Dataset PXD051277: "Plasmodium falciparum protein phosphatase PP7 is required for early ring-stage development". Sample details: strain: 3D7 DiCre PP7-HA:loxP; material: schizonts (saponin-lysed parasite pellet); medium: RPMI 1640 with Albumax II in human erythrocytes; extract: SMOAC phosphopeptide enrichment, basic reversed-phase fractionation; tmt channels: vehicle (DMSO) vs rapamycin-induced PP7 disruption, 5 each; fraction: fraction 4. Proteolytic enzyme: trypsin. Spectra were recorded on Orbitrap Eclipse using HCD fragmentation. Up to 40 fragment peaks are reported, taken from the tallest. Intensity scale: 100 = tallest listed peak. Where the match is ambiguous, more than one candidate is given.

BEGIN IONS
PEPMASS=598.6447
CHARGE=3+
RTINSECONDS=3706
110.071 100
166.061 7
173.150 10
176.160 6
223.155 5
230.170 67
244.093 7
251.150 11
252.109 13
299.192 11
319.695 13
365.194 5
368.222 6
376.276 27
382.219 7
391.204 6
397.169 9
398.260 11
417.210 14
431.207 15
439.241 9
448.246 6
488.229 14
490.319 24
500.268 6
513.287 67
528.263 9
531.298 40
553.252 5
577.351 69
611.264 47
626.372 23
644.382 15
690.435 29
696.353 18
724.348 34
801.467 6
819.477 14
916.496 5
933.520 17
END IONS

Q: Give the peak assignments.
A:
m/z 376.28: y1 +K(+229.16)
m/z 490.32: y2 +N
m/z 577.35: y3 +S
m/z 690.44: y4 +L
m/z 819.48: y5 +E
m/z 933.52: y6 +N
m/z 397.17: b1 +(+229.16)-S(+79.97)
m/z 611.26: b3 +VD
m/z 724.35: b4 +I
m/z 431.21: b5++ +H
m/z 488.23: b6++ +N
m/z 801.47: y5-H2O
m/z 916.50: y6-NH3
m/z 398.26: b2-H3PO4
m/z 513.29: b3-H3PO4
m/z 626.37: b4-H3PO4
m/z 382.22: b5-H3PO4++
m/z 439.24: b6-H3PO4++
m/z 696.35: a4
m/z 223.16: internal-IH-CO
m/z 244.09: internal-NE
m/z 251.15: internal-IH
m/z 252.11: internal-HN
m/z 365.19: internal-IHN
m/z 110.07: H immonium
m/z 230.17: intact tag

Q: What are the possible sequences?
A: (+229.16)-S(+79.97)VDIHNELSNK(+229.16) (99%)